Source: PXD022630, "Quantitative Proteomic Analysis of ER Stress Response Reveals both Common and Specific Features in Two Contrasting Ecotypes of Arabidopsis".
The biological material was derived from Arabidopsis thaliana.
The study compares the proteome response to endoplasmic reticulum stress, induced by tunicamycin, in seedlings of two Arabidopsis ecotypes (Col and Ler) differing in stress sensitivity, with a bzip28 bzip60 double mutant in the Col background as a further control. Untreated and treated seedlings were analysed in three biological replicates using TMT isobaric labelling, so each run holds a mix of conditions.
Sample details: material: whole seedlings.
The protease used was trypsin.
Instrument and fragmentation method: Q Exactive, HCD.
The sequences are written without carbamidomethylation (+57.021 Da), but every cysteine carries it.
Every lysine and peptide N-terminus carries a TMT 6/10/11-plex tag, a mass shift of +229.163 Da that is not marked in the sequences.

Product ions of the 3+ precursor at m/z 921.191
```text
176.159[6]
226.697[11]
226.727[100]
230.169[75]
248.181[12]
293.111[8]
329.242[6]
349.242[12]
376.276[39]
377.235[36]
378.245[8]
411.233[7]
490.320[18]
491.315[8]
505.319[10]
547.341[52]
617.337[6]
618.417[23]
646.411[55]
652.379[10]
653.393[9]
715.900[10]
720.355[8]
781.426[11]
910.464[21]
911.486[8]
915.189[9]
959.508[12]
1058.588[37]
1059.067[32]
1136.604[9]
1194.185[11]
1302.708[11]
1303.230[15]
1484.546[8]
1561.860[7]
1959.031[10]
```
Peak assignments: 376.276 y1 +K; 505.319 y2 +E; 652.379 y3 +F; 781.426 y4 +E; 910.464 y5 +E; 715.900 y7++ +YK; 959.508 y12++; 1058.588 y14++ +PT; 1136.604 y16++ +GV; 377.235 b1 +F; 490.320 b2 +L; 547.341 b3 +G; 646.411 b4 +V; 349.242 a1; 618.417 a4; 915.189 prec-H2O+++; 230.169 cleaved tag; 378.245 b1 isotope; 491.315 b2 isotope
Top candidate: FLGVPTSSSLLYKEEFEK (0.99)
Calculated monoisotopic mass: 2760.5558 Da
Cleavages seen: 11 of 17
Measured neutral mass: 2760.551 Da
Peptide ends: one end was not made by the enzyme
Order not shown by the fragments: P5-T6, S7-L11, Y12-K13